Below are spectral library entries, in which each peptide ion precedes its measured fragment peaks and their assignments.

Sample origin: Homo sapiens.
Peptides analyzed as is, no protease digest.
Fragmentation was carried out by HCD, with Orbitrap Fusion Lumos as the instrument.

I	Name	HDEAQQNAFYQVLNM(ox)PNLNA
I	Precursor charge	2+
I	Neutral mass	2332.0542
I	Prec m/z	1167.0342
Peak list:
110.0711(14.1%) immonium H
115.0861(7.4%)
129.1021(9.7%)
136.0753(8.2%) immonium Y
138.0546(7.1%)
139.2481(6.7%)
144.5634(6.1%)
171.0763(8.9%)
178.2150(18.1%)
180.3926(7.0%)
183.9998(6.6%)
212.1030(61.5%) int PN
228.1335(12.1%) int QV
247.2706(7.9%)
250.8553(10.5%)
253.0931(12.8%) b2+
255.7478(10.0%)
262.0862(8.0%) int NM(ox)
292.1280(10.5%) int YQ
297.1923(12.3%)
323.0946(9.2%)
325.1870(31.0%) int PNL
329.0633(8.2%)
364.1250(12.3%) b3-H2O+
375.1689(17.0%) int LNM(ox)
422.2040(11.7%)
439.2296(27.1%) int PNLN
440.2126(12.3%)
483.2597(10.0%)
511.2529(13.7%) y5-NH3+
528.2773(100.0%) y5+
564.4764(9.7%)
569.2365(8.4%)
581.2301(26.6%) b5+
586.2665(18.2%)
675.3113(11.1%) y6+
709.2910(20.6%) b6+
823.3328(39.6%) b7+
877.3486(10.8%) b8-NH3+
894.3721(50.9%) b8+
948.4566(8.8%)
963.4778(12.1%)
1013.4411(12.6%) a9+
1024.4141(17.8%) b9-NH3+
1032.9725(11.4%)
1041.4353(58.1%) b9+
1084.5100(10.2%)
1091.5247(10.8%)
1131.5408(10.2%)
1174.5636(10.3%)
1176.5045(12.2%) a10+
1182.7344(10.1%)
1204.4993(35.6%) b10+
1281.3416(9.4%)
1332.5601(45.0%) b11+
1431.6221(35.4%) b12+
1544.7125(16.5%) b13+
1545.7194(20.1%) b13+ iso1
1806.7938(11.6%)
Confidence in the match: near certain

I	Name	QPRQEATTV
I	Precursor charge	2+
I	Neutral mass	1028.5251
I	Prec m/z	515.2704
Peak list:
110.0714(3.5%)
118.0864(11.1%) y1+
129.1024(2.9%)
173.1285(5.2%)
175.1077(3.2%) int TT-CO
185.0921(6.5%) int TT-H2O
201.1234(7.6%) y2-H2O+
203.1026(7.6%) int TT
219.1339(44.6%) y2+
284.1598(6.6%)
311.1588(3.9%) b5-H2O++
311.6486(4.1%) b5-NH3++
346.6777(8.3%) b6-H2O++
347.1718(3.1%) b6-NH3++
375.1858(3.8%)
383.2005(3.0%)
388.1956(10.1%)
388.6877(10.1%)
397.2006(14.5%) b7-H2O++
416.7009(3.8%)
424.7216(3.2%)
425.2139(6.5%)
425.7097(4.8%)
426.2356(4.5%)
429.7146(5.5%)
430.2090(4.2%)
433.7267(3.8%)
434.7479(6.0%)
438.7193(12.5%)
439.2105(16.8%)
447.7249(14.2%) b8-H2O++
456.7305(10.5%) b8++
470.7674(3.0%)
475.2466(4.1%)
475.7395(3.3%)
479.2722(8.7%)
483.2574(5.8%)
488.2542(8.0%)
488.7470(19.2%)
492.7791(3.2%)
493.2492(3.6%) b4-NH3+
497.2592(14.1%)
506.2644(100.0%) precursor-H2O++
622.2949(19.6%) b5-NH3+
639.3218(9.2%) b5+
665.3332(3.1%)
692.3478(3.5%) b6-H2O+
693.3316(23.3%) b6-NH3+
710.3582(19.6%) b6+
750.3487(6.5%)
766.3845(6.8%)
767.3803(7.0%)
775.3845(3.9%)
776.3689(16.2%)
783.4100(6.9%) a7+
793.3953(17.6%) b7-H2O+
794.3811(27.0%) b7-NH3+
811.4056(32.4%) b7+
868.4292(3.0%)
877.4160(5.8%)
894.4433(6.5%) b8-H2O+
895.4301(11.1%) b8-NH3+
912.4528(12.4%) b8+
969.5274(2.9%)
Confidence in the match: near certain

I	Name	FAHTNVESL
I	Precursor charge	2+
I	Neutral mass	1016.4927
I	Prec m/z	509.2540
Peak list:
110.0715(8.4%) immonium H
120.0809(9.3%) immonium F
129.1024(4.0%)
132.1020(57.2%) y1+
155.1180(2.9%)
173.1285(25.1%)
199.0712(6.0%) int ES-H2O
201.1234(14.2%) y2-H2O+
217.0819(5.2%) int ES
219.1339(100.0%) y2+
229.1184(4.6%) int VE
239.1140(5.9%) int HT
249.0900(2.8%)
266.1498(3.6%)
312.1553(8.0%)
321.6715(18.6%)
330.1668(4.4%) y3-H2O+
335.6685(3.2%) b6++
353.1571(3.4%) int HTN
356.1714(22.2%) b3+
391.1961(3.6%) y7-H2O++
400.1901(2.8%) b7++
424.2302(2.7%)
439.2083(3.5%) b4-H2O+
452.2249(6.6%) int HTNV
457.2194(13.5%) b4+
477.2429(2.9%)
492.2079(3.5%)
500.2479(4.1%) precursor-H2O++
523.2641(5.1%)
526.2403(2.6%)
543.2669(4.1%) a5+
553.2511(13.6%) b5-H2O+
554.2346(4.8%) b5-NH3+
563.2580(4.1%)
571.2626(32.9%) b5+
581.2678(11.0%)
624.3223(4.0%)
625.3105(6.6%)
635.2887(3.3%)
642.3361(16.4%) a6+
652.3187(17.1%) b6-H2O+
653.3073(9.9%) b6-NH3+
658.2946(2.7%)
670.3311(66.5%) b6+
682.2958(3.5%)
700.3017(3.4%)
739.3465(3.2%)
753.3700(3.0%)
754.3544(3.1%)
757.3611(4.4%)
764.3364(3.1%)
768.4047(3.5%)
769.3315(3.3%)
769.4570(14.2%)
771.3784(10.8%) a7+
781.3638(18.5%) b7-H2O+
787.3349(2.8%)
799.3735(57.0%) b7+
850.3842(3.4%)
851.3685(3.7%)
858.4103(3.9%) a8+
868.3953(23.5%) b8-H2O+
886.4050(21.3%) b8+
Confidence in the match: near certain

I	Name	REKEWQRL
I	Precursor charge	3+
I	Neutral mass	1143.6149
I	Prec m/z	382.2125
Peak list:
110.0714(31.5%)
112.0871(14.8%) immonium R-NH3
120.0809(55.4%)
129.1023(100.0%)
130.0651(18.1%)
132.0807(8.0%)
136.0758(47.6%)
147.1126(7.4%)
156.0766(8.9%)
157.1084(14.3%)
159.0917(47.5%) immonium W
166.0863(15.0%)
170.0602(18.0%)
175.1190(18.4%)
195.1129(9.2%)
198.6213(11.8%) b3-H2O++
226.1187(8.1%)
226.1550(8.7%)
239.1492(9.6%)
240.1340(17.2%)
240.1458(7.9%)
241.1293(17.7%)
242.1364(6.8%)
258.1507(24.9%)
263.1426(23.8%) b4-H2O++
268.1407(17.0%) b2-H2O+
269.1244(15.2%) b2-NH3+
270.1242(9.9%)
270.1925(7.2%) y2-H2O+
272.1480(30.3%) b4++
279.1336(7.6%)
285.1666(8.7%) int QR
286.1509(55.8%) b2+
288.2027(23.7%) y2+
293.1614(8.3%) y4-NH3++
298.1189(7.4%)
301.6739(7.4%) y4++
303.1773(49.9%)
338.5140(18.9%)
338.8464(21.3%)
342.6755(12.7%)
344.5174(75.1%)
351.1887(43.6%)
365.1873(8.9%) b5++
370.7112(6.9%)
376.2086(18.0%) precursor-H2O+++
376.5401(21.9%) precursor-NH3+++
397.2194(18.2%) b3-NH3+
398.2512(8.4%) y3-H2O+
399.2343(27.7%) y3-NH3+
414.2461(56.8%) b3+
416.2616(90.5%) y3+
489.2555(31.9%)
504.7833(7.3%)
515.2946(14.1%) a4+
516.2697(11.5%)
525.2781(11.0%) b4-H2O+
534.3033(14.9%)
543.2879(37.1%) b4+
600.2910(7.8%) int EWQR
602.3411(97.0%) y4+
618.3011(8.2%)
713.3737(15.8%) y5-H2O+
731.3829(22.8%) y5+
Confidence in the match: near certain

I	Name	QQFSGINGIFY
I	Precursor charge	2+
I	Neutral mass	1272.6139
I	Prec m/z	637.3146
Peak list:
120.0808(100.0%) immonium F
120.0855(2.4%)
129.1020(5.9%)
133.0859(24.6%)
136.0757(11.9%) immonium Y
143.1178(3.0%)
165.0546(7.7%)
172.0716(4.8%) int NG
177.1122(9.5%)
178.2167(3.7%)
182.0811(26.9%) y1+
183.1485(2.4%)
187.1083(2.5%)
229.1544(4.0%)
239.1486(3.1%)
240.0977(7.6%) b2-NH3+
240.1339(2.5%)
257.1246(6.5%) b2+
257.1604(2.7%)
261.1592(2.9%) int IF
283.1435(4.2%)
283.1748(4.1%)
285.1551(7.2%) int GIN
329.1493(65.1%) y2+
329.1722(2.4%)
387.1655(6.5%) b3-NH3+
388.1905(4.4%)
404.1927(3.7%) b3+
407.6952(6.2%)
416.7002(7.2%)
429.2090(3.2%)
441.2343(2.4%)
456.1891(3.6%)
474.1978(3.5%) b4-NH3+
513.2100(7.1%)
530.2386(3.0%) b5-H2O+
531.2195(3.2%) b5-NH3+
548.2448(6.7%) b5+
571.3151(2.5%)
576.2780(3.8%)
600.8747(4.7%)
616.3089(5.2%)
620.3932(15.6%)
643.3185(5.8%) b6-H2O+
644.3071(4.8%) b6-NH3+
661.3270(10.3%) b6+
687.3099(3.3%)
758.3511(2.9%) b7-NH3+
787.3782(2.9%)
797.3599(2.5%)
798.3449(4.2%)
799.4154(2.7%)
804.4006(3.8%) a8+
814.3850(17.1%) b8-H2O+
815.3705(30.3%) b8-NH3+
832.3940(27.7%) b8+
883.4357(3.2%)
899.4679(3.9%)
900.4604(4.6%)
910.4453(4.5%)
917.4877(5.4%) a9+
927.4614(6.6%) b9-H2O+
928.4589(8.6%) b9-NH3+
945.4780(5.4%) b9+
Confidence in the match: near certain